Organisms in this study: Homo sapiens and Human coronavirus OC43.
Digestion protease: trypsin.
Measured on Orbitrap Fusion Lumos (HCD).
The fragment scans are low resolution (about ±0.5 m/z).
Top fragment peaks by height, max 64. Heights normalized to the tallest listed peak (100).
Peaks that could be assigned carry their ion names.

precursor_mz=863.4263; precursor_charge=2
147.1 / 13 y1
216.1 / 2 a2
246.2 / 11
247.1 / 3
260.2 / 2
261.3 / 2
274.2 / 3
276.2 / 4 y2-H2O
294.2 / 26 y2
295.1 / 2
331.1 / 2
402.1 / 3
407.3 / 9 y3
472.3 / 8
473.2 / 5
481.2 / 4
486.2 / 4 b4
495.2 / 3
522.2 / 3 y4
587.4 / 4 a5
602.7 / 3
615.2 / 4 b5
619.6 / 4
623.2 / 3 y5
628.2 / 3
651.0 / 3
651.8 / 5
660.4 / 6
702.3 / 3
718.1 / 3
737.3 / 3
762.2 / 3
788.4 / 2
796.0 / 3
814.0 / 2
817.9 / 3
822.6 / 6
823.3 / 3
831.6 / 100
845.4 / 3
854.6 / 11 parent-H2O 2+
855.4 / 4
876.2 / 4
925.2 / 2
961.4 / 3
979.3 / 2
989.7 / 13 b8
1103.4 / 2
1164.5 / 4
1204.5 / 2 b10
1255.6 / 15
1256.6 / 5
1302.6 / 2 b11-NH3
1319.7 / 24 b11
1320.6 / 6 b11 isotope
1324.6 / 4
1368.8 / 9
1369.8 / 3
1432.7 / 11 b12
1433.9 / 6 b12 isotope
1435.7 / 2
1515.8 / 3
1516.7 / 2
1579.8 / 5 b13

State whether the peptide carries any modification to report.
Affirmative: oxidation on M6.

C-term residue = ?
K, lysine.

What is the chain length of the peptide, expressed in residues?
14 residues in total.

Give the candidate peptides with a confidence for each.
RSLEEM[+15.9949]NINTDIFK - very high, 99%